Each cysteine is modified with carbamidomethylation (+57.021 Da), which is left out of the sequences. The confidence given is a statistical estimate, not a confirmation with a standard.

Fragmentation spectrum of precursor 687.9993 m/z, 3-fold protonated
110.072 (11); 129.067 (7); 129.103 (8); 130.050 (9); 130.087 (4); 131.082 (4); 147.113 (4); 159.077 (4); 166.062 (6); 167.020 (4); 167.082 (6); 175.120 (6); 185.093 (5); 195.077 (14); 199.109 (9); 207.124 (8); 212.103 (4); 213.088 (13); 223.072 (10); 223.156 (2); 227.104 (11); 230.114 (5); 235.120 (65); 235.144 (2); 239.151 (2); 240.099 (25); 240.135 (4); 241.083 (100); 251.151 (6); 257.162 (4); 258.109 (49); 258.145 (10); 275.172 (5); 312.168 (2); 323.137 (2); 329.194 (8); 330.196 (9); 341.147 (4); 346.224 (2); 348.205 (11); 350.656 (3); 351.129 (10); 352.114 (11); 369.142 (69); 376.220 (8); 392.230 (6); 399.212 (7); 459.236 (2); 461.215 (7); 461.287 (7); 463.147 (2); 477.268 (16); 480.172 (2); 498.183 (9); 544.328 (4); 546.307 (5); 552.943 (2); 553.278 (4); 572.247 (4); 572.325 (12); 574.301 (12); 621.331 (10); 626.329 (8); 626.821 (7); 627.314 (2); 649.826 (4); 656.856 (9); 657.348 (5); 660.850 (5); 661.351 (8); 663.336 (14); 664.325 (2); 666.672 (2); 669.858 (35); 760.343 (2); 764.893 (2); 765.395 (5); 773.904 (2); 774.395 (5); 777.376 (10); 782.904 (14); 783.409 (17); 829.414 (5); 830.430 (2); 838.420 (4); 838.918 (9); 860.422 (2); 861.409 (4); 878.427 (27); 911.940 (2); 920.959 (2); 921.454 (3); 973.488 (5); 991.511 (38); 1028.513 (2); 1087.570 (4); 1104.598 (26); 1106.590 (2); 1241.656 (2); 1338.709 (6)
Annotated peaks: 110.072: imm H; 129.103: y1-H2O; 130.087: y1-NH3; 147.113: y1; 199.109: int EP-CO; 207.124: int PH-CO; 212.103: int TQ-H2O; 213.088: a2; 223.072: b2-H2O; 223.156: int HL-CO; 227.104: int EP; 230.114: int TQ; 235.120: int PH; 240.099: int EQ-H2O; 241.083: b2; 251.151: int HL; 257.162: y2-H2O; 258.109: int EQ; 258.145: y2-NH3; 275.172: y2; 341.147: a3; 348.205: int PHL; 351.129: b3-H2O; 352.114: b3-NH3; 369.142: b3; 376.220: y3; 461.215: int PEPH; 461.287: int PHLL; 477.268: y4; 480.172: b4-H2O; 498.183: b4; 574.301: int PEPHL; 621.331: y11^2; 660.850: y12-H2O^2; 661.351: y12-NH3^2; 663.336: y6; 669.858: y12^2; 760.343: y7-NH3; 773.904: y14-H2O^2; 774.395: y14-NH3^2; 777.376: y7; 782.904: y14^2; 783.409: y14^2+i; 838.420: y15-H2O^2; 838.918: y15-NH3^2; 860.422: y8-H2O; 878.427: y8; 973.488: y9-H2O; 991.511: y9; 1087.570: y10-NH3; 1104.598: y10; 1241.656: y11; 1338.709: y12
Possible sequences:
#1 (pyro)-QEQEPEPHLLTNGETTQK, probability 99%
PTMs: cyclisation to pyroglutamate on the N-terminus
Share of listed intensity explained: 78%
Backbone bonds with an ion: 14 of 17
From protein: Drebrin (DBN1, Q16643)
Protein positions: 571-588
Observed mass: 2060.976 Da
Residues whose order the peaks leave open: Q1-E2, P5-E6, G13-E14

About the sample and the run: Sample source (organism): Homo sapiens. These are HCD spectra.